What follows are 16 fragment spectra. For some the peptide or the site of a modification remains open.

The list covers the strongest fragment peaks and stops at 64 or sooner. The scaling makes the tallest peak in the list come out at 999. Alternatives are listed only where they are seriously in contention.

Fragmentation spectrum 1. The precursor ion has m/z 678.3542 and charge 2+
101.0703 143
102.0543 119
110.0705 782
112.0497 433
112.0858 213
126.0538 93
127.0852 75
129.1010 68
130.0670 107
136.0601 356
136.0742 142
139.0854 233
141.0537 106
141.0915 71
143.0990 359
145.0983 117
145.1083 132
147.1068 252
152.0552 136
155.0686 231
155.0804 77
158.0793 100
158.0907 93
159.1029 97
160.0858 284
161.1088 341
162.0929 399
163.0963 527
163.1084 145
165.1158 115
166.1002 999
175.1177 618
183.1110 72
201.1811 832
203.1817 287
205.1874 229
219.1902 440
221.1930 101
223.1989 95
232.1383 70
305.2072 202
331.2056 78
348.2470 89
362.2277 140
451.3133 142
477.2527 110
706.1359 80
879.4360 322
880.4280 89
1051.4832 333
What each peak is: 175.1177 y1 +R, 232.1383 y2 +G, 331.2056 y3 +V, 879.4360 y7, 362.2277 b1 +(+304.21)-G, 477.2527 b2 +D, 158.0907 y1-17, 101.0703 imm. Q, 112.0858 imm. R-17, 305.2072 cleaved tag
Top hit: (+304.21)-GDFC(+57.02)IQVGR (confidence 90%)
Calculated mass: 1354.6970 Da; Precursor mass error: -2.3 ppm; Intensity explained: 17%; Precursor neutral mass: 1354.694 Da

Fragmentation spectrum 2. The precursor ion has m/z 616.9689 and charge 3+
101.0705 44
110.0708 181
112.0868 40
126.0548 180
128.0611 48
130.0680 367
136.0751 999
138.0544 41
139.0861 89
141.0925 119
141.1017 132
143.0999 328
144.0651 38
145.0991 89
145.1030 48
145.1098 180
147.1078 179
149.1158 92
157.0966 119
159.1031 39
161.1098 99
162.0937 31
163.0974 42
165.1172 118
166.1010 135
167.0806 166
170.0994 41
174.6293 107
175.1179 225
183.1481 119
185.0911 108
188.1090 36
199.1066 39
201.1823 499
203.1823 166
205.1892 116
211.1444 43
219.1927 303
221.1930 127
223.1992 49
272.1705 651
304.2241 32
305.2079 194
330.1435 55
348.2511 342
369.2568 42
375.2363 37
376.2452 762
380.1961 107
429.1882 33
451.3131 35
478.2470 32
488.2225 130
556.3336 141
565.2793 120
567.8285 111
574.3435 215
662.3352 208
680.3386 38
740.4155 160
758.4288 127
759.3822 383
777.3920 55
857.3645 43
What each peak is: 175.1179 y1 +R, 272.1705 y2 +P, 857.3645 y7, 429.1882 y7^2, 376.2452 b1 +(+304.21)-A, 574.3435 b3 +PT, 758.4288 b5 +PS, 478.2470 y4-98, 565.2793 y5-98, 662.3352 y6-98, 759.3822 y7-98, 380.1961 y7-98^2, 556.3336 b3-18, 740.4155 b5-18, 348.2511 a1, 157.0966 internal PS-28, 167.0806 internal PS-18, 185.0911 internal PS, 199.1066 internal PT, 110.0708 imm. H, 112.0868 imm. R-17, 136.0751 imm. Y
Top hit: (+304.21)-APTPSYAPPSHS(+79.97)PR (confidence 95%)
Calculated mass: 1847.8874 Da; Precursor mass error: -1.4 ppm; Intensity explained: 52%; Precursor neutral mass: 1847.885 Da

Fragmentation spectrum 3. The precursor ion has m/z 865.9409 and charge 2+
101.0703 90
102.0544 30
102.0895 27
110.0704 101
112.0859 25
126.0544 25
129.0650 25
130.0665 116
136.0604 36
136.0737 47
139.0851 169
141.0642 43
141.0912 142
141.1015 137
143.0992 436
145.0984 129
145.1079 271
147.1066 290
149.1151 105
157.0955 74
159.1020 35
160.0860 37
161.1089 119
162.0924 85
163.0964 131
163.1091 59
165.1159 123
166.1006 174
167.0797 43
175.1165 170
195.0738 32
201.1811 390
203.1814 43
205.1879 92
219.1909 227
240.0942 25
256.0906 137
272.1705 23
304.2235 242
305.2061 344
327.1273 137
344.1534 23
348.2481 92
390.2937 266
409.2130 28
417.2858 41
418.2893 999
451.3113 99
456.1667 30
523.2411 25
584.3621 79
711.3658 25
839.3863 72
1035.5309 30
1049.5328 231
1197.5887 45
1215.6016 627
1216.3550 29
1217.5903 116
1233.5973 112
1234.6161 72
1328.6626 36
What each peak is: 175.1165 y1 +R, 409.2130 y3 +SF, 839.3863 y7, 418.2893 b1 +(+304.21)-L, 1215.6016 y11-98, 584.3621 b3-98, 390.2937 a1, 344.1534 internal SQQ, 101.0703 imm. Q, 112.0859 imm. R-17, 305.2061 cleaved tag
Top hit: (+304.21)-LPS(+79.97)PLSQQSSFR (confidence 90%)
Calculated mass: 1729.8707 Da; Precursor mass error: -2.0 ppm; Intensity explained: 34%; Precursor neutral mass: 1729.867 Da

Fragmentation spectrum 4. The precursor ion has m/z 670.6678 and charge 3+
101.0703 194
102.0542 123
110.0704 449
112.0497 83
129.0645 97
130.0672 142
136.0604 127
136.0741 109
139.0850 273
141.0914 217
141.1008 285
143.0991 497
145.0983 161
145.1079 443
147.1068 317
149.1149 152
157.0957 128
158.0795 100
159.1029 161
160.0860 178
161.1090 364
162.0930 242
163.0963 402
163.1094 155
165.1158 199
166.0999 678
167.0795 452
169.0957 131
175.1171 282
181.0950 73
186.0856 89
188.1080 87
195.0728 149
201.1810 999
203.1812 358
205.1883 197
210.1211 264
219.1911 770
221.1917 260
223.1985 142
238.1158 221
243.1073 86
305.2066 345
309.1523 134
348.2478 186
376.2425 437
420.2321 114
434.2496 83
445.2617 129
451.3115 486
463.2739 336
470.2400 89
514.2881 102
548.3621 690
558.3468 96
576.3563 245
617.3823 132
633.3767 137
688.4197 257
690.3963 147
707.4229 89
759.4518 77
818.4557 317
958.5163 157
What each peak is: 451.3115 y1 +K(+304.21), 548.3621 y2 +P, 376.2425 b1 +(+304.21)-A, 463.2739 b2 +S, 576.3563 b3 +I, 633.3767 b4 +G, 690.3963 b5 +G, 818.4557 b6 +Q, 617.3823 y3-98, 688.4197 y4-98, 759.4518 y5-98, 445.2617 b2-18, 558.3468 b3-18, 958.5163 b8-98, 348.2478 a1, 101.0703 imm. Q, 305.2066 cleaved tag
Top hit: (+304.21)-ASIGGQAS(+79.97)PAAS(+79.97)PK(+304.21) (confidence 99%)
Calculated mass: 2008.9845 Da; Precursor mass error: -1.5 ppm; Intensity explained: 28%; Precursor neutral mass: 2008.982 Da

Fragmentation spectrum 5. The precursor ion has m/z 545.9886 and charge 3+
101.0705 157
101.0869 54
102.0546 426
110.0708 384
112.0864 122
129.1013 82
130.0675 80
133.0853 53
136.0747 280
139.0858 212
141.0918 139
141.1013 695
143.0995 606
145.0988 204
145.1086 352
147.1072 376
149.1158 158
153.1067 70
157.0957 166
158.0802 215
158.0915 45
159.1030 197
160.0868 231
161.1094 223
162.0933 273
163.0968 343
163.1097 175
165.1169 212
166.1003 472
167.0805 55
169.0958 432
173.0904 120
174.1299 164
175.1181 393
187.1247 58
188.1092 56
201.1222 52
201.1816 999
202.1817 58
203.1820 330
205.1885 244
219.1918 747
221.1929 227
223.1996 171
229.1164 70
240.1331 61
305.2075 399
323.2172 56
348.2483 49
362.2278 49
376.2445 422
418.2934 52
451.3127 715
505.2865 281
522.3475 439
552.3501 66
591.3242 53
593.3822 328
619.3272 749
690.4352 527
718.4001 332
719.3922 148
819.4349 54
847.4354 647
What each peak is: 451.3127 y1 +K(+304.21), 522.3475 y2 +A, 593.3822 y3 +A, 690.4352 y4 +P, 376.2445 b1 +(+304.21)-A, 505.2865 b2 +E, 619.3272 b3 +N, 718.4001 b4 +V, 847.4354 b5 +E, 348.2483 a1, 819.4349 a5, 240.1331 internal PAA, 102.0546 imm. E, 305.2075 cleaved tag
Top hit: (+304.21)-AENVEVPAAK(+304.21) (confidence 99%)
Calculated mass: 1634.9453 Da; Precursor mass error: -0.8 ppm; Intensity explained: 33%; Precursor neutral mass: 1634.944 Da

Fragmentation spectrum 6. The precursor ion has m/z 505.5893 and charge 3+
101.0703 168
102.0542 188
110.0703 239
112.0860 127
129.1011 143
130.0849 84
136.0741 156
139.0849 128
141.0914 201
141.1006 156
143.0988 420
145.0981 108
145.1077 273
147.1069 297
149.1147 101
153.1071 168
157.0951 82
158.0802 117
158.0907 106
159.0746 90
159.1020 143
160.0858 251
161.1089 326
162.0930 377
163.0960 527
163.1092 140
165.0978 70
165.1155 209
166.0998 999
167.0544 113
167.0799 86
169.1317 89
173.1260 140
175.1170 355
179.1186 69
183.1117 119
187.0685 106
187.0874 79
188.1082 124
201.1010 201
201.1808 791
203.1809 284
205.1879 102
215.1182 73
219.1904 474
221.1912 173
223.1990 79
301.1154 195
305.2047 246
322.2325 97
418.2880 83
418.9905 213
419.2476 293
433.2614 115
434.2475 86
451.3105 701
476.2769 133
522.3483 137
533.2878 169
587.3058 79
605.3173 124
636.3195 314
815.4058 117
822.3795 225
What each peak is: 175.1170 y1 +R, 476.2769 y4 +TIS, 605.3173 y5 +E, 419.2476 b1 +(+304.21)-N, 158.0907 y1-17, 179.1186 y3-18^2, 587.3058 y5-18, 102.0542 imm. E, 112.0860 imm. R-17
Top hit: (+304.21)-NNPS(+79.97)LETISR (confidence 55%) / other (confidence 45%)
Precursor neutral mass: 1513.746 Da

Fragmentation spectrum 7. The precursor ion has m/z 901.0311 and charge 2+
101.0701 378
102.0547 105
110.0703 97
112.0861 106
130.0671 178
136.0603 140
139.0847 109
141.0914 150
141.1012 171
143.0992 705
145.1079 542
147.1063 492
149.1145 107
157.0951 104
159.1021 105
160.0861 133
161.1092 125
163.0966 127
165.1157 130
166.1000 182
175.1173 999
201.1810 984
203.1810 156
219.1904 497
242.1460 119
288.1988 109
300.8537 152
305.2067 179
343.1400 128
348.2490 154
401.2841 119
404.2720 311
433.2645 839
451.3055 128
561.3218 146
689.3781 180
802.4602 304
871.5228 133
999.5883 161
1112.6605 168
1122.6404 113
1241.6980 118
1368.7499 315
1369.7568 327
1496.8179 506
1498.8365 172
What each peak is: 175.1173 y1 +R, 288.1988 y2 +L, 401.2841 y3 +I, 871.5228 y7, 999.5883 y8 +Q, 1112.6605 y9 +I, 433.2645 b1 +(+304.21)-Q, 561.3218 b2 +Q, 689.3781 b3 +Q, 802.4602 b4 +I, 1496.8179 b10-17, 101.0701 imm. Q, 112.0861 imm. R-17, 305.2067 cleaved tag
Top hit: (+304.21)-QQQIQTQLQILR (confidence 99%)
Calculated mass: 1800.0524 Da; Precursor mass error: -2.7 ppm; Intensity explained: 37%; Precursor neutral mass: 1800.048 Da

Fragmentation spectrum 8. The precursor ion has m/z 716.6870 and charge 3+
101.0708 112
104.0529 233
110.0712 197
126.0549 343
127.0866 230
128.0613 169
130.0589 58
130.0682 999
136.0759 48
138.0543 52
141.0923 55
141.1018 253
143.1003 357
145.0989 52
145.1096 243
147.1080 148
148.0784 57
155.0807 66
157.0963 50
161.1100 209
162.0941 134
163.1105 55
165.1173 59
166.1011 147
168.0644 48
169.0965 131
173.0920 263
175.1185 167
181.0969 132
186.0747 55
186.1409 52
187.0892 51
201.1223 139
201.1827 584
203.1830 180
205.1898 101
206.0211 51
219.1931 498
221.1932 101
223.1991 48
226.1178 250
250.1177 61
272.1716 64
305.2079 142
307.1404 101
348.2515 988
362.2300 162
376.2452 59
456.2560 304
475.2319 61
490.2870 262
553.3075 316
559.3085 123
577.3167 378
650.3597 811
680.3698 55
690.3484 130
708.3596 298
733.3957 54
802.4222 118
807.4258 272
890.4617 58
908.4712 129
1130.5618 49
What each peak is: 175.1185 y1 +R, 456.2560 y4 +PPS, 553.3075 y5 +P, 650.3597 y6 +P, 362.2300 b1 +(+304.21)-G, 490.2870 b2 +Q, 577.3167 b3 +S, 708.3596 b4 +M, 807.4258 b5 +V, 908.4712 b6 +T, 733.3957 y7-98, 559.3085 b3-18, 690.3484 b4-18, 890.4617 b6-18, 226.1178 internal PAG, 101.0708 imm. Q, 104.0529 imm. M, 305.2079 cleaved tag
Top hit: (+304.21)-GQSMVTPAGPST(+79.97)PPPPSR (confidence 90%) / (+304.21)-GQSMVTPAGPS(+79.97)TPPPPSR (confidence 10%)
The doubt is over which residue is modified.
Calculated mass: 2147.0389 Da; Precursor mass error: +0.1 ppm; Intensity explained: 35%; Precursor neutral mass: 2147.039 Da

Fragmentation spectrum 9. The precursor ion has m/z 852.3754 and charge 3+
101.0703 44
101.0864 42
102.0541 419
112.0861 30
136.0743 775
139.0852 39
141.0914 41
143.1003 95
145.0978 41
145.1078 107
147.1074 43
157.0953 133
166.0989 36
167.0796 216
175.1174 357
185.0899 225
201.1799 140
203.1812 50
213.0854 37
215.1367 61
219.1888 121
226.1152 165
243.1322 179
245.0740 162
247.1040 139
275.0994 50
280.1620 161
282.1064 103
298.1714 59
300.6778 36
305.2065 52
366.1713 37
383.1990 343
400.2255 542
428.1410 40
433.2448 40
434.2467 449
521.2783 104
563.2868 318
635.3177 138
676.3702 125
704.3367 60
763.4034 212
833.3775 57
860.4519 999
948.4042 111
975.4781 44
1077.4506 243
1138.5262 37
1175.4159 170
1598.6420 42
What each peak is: 175.1174 y1 +R, 400.2255 y3 +PQ, 563.2868 y4 +Y, 676.3702 y5 +L, 763.4034 y6 +S, 860.4519 y7 +P, 975.4781 y8 +D, 1138.5262 y9 +Y, 434.2467 b1 +(+304.21)-E, 521.2783 b2 +S, 635.3177 b3 +N, 1175.4159 b7, 383.1990 y3-17, 704.3367 b4-98, 833.3775 b5-98, 948.4042 b6-98, 1077.4506 b7-98, 157.0953 internal PS-28, 167.0796 internal PS-18, 185.0899 internal PS, 213.0854 internal DP, 215.1367 internal EL-28, 226.1152 internal PQ, 243.1322 internal EL, 245.0740 internal ED, 280.1620 internal PSL-18, 298.1714 internal PSL, 101.0703 imm. Q, 102.0541 imm. E, 112.0861 imm. R-17, 136.0743 imm. Y, 305.2065 cleaved tag
Top hit: (+304.21)-ESNS(+79.97)EDELEYDPSLYPQR (confidence 99%)
Calculated mass: 2554.1055 Da; Precursor mass error: -0.5 ppm; Intensity explained: 85%; Precursor neutral mass: 2554.104 Da

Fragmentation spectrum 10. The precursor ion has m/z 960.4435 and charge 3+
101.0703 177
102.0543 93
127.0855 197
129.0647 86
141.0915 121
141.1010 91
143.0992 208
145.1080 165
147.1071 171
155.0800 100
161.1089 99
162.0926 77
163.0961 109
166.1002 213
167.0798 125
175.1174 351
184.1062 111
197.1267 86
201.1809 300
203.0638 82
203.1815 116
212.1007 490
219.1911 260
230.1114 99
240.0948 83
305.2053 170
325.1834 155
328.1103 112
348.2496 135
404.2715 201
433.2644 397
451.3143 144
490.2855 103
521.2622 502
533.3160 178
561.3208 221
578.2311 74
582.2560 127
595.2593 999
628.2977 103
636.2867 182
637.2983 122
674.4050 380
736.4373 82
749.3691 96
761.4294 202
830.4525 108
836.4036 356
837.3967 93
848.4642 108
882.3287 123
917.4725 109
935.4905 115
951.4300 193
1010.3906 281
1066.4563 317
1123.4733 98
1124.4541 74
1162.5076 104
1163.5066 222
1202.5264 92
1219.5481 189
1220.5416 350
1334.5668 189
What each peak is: 175.1174 y1 +R, 521.2622 y5, 636.2867 y6 +D, 749.3691 y7 +L, 836.4036 y8 +S, 951.4300 y9 +D, 1162.5076 y11 +PN, 1219.5481 y12 +G, 433.2644 b1 +(+304.21)-Q, 490.2855 b2 +G, 561.3208 b3 +A, 674.4050 b4 +L, 761.4294 b5 +S, 848.4642 b6 +S, 935.4905 b7 +S, 1202.5264 y12-17, 830.4525 b6-18, 917.4725 b7-18, 101.0703 imm. Q, 102.0543 imm. E
Top hit: (+304.21)-QGALSSSES(+79.97)STQIGPNDSLDSSATR (confidence 50%) / (+304.21)-QGALSSSESS(+79.97)TQIGPNDSLDSSATR (confidence 25%) / (+304.21)-QGALSSSESST(+79.97)QIGPNDSLDSSATR (confidence 15%) / (+304.21)-QGALSSS(+79.97)ESSTQIGPNDSLDSSATR (confidence 10%)
The doubt is over which residue is modified.
Precursor neutral mass: 2878.309 Da

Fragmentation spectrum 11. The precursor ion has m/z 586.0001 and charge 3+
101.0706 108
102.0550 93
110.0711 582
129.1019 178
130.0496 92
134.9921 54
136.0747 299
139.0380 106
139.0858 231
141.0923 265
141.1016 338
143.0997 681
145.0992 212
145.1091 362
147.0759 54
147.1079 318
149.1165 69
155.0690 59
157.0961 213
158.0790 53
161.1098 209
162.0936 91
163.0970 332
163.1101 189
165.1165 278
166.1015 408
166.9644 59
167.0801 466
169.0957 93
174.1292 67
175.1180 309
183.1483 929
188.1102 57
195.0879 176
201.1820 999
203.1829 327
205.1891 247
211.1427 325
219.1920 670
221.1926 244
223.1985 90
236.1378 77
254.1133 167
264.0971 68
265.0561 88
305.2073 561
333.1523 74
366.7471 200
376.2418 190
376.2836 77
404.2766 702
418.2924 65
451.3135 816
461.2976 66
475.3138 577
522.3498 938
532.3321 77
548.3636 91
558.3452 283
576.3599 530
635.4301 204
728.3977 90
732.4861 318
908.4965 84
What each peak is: 451.3135 y1 +K(+304.21), 522.3498 y2 +A, 635.4301 y3 +L, 732.4861 y4 +P, 366.7471 y4^2, 404.2766 b1 +(+304.21)-V, 475.3138 b2 +A, 576.3599 b3 +T, 558.3452 b3-18, 376.2836 a1, 548.3636 a3, 305.2073 cleaved tag
Top hit: (+304.21)-VATPS(+79.97)PSPLAK(+304.21) (confidence 65%) / (+304.21)-VATPSPS(+79.97)PLAK(+304.21) (confidence 35%)
The doubt is over which residue is modified.
Precursor neutral mass: 1754.978 Da

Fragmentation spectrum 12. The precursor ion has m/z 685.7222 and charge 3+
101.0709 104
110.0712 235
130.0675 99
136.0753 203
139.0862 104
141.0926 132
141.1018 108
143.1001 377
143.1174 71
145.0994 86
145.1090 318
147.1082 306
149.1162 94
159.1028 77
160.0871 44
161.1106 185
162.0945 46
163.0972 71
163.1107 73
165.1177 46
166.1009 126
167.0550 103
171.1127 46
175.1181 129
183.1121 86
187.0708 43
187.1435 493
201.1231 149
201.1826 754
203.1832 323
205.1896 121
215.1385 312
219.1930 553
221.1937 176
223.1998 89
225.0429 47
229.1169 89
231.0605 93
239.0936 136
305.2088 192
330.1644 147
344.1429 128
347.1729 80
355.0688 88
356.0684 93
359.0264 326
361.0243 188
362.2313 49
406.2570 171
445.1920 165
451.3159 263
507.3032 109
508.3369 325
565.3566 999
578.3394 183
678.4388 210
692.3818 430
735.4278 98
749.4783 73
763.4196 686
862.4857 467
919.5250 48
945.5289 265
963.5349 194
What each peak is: 451.3159 y1 +K(+304.21), 508.3369 y2 +G, 565.3566 y3 +G, 678.4388 y4 +L, 749.4783 y5 +A, 406.2570 b1 +(+304.21)-T, 507.3032 b2 +T, 578.3394 b3 +A, 692.3818 b4 +N, 763.4196 b5 +A, 862.4857 b6 +V, 963.5349 b7 +T, 945.5289 b7-18, 735.4278 a5, 330.1644 internal TLD, 344.1429 internal LDD, 445.1920 internal TLDD, 305.2088 cleaved tag
Top hit: (+304.21)-TTANAVTLDDALGGK(+304.21) (confidence 99%)
Calculated mass: 2054.1469 Da; Precursor mass error: -1.0 ppm; Intensity explained: 40%; Precursor neutral mass: 2054.145 Da

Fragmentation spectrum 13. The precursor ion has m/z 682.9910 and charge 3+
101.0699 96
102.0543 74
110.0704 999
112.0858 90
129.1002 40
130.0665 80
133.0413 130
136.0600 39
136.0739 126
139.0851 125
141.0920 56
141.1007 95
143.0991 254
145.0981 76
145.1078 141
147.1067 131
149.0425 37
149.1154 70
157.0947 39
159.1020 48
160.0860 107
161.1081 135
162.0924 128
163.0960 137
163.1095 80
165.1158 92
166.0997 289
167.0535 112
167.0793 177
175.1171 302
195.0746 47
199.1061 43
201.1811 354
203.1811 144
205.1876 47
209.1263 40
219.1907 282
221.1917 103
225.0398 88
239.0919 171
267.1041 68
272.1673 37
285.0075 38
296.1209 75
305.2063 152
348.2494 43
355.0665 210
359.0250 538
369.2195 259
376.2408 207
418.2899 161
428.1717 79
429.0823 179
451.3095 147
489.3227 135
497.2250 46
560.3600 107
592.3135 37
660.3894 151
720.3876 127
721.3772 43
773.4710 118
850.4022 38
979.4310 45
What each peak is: 175.1171 y1 +R, 272.1673 y2 +P, 369.2195 y3 +P, 376.2408 b1 +(+304.21)-A, 489.3227 b2 +L, 560.3600 b3 +A, 720.3876 b4 +C(+57.02), 592.3135 y6-98, 850.4022 y8-98, 979.4310 y9-98, 348.2494 a1, 102.0543 imm. E, 110.0704 imm. H, 112.0858 imm. R-17, 133.0413 imm. C(cam), 305.2063 cleaved tag
Top hit: (+304.21)-ALAC(+57.02)IHEEEGPS(+79.97)PPR (confidence 99%)
Calculated mass: 2045.9548 Da; Precursor mass error: -1.8 ppm; Intensity explained: 32%; Precursor neutral mass: 2045.951 Da

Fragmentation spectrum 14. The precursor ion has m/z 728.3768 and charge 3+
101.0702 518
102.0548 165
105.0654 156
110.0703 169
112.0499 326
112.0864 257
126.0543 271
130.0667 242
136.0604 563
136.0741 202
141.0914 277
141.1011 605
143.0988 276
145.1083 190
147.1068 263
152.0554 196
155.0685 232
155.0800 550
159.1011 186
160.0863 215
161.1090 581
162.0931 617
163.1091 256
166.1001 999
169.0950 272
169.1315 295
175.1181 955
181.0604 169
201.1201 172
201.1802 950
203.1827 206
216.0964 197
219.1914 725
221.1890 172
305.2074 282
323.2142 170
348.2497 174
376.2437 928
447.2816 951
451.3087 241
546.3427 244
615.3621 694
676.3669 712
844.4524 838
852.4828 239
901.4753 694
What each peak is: 175.1181 y1 +R, 676.3669 y6, 844.4524 y8 +PA, 901.4753 y9 +G, 376.2437 b1 +(+304.21)-A, 447.2816 b2 +A, 546.3427 b3 +V, 615.3621 b4-98, 348.2497 a1, 101.0702 imm. Q, 112.0864 imm. R-17, 305.2074 cleaved tag
Top hit: (+304.21)-AAVS(+79.97)PGTVSQGPAPVFSAR (confidence 85%) / other (confidence 15%)
Calculated mass: 2182.1090 Da; Precursor mass error: -0.2 ppm; Intensity explained: 39%; Precursor neutral mass: 2182.109 Da

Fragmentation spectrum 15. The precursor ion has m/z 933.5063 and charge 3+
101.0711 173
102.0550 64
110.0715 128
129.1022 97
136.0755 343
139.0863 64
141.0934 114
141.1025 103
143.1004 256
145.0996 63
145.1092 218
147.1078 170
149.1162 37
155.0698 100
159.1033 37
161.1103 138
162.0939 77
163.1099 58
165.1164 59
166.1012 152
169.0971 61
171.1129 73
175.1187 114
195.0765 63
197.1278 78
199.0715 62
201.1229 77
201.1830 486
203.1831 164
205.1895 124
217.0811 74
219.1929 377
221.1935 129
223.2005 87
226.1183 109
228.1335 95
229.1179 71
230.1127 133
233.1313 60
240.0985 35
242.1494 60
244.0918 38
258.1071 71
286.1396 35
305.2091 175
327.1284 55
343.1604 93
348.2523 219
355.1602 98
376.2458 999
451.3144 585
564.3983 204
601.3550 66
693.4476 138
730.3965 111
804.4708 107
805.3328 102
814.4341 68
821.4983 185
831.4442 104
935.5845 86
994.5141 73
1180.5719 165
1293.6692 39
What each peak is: 451.3144 y1 +K(+304.21), 564.3983 y2 +I, 693.4476 y3 +E, 821.4983 y4 +Q, 376.2458 b1 +(+304.21)-A, 601.3550 b3 +PQ, 730.3965 b4 +E, 831.4442 b5 +T, 994.5141 b6 +Y, 1180.5719 b8 +AD, 1293.6692 b9 +I, 804.4708 y4-17, 814.4341 b5-17, 348.2523 a1, 228.1335 internal IGG, 286.1396 internal DIG, 343.1604 internal DIGG, 355.1602 internal PQE, 101.0711 imm. Q, 102.0550 imm. E, 136.0755 imm. Y, 305.2091 cleaved tag
Top hit: (+304.21)-APQETYADIGGLDTQIQEIK(+304.21) (confidence 99%)
Calculated mass: 2797.4959 Da; Precursor mass error: +0.4 ppm; Intensity explained: 47%; Precursor neutral mass: 2797.497 Da

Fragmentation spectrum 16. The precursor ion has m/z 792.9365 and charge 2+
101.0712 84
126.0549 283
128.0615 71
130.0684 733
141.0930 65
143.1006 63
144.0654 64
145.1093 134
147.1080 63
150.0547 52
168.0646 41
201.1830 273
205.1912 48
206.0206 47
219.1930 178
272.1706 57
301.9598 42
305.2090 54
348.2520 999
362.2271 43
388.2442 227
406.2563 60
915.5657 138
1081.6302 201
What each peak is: 272.1706 y2 +PR, 915.5657 y5 +PNK(+304.21), 406.2563 b1 +(+304.21)-T, 1081.6302 y7-98
Top hit: (+304.21)-TPS(+79.97)PNK(+304.21)PR (confidence 90%)
Calculated mass: 1583.8646 Da; Precursor mass error: -3.9 ppm; Intensity explained: 11%; Precursor neutral mass: 1583.858 Da

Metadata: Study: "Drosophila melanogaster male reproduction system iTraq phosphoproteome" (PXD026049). Taxonomy: Drosophila melanogaster. Conditions of this sample: material: male reproductive system (testis, accessory gland, ejaculatory duct, ejaculatory bulb); extract: TiO2 phosphopeptide enrichment; mixed conditions: Wolbachia wMel-infected and uninfected males, 3 replicates each. Enzyme used for proteolysis: trypsin. Instrument = Q Exactive HF; fragmentation = HCD.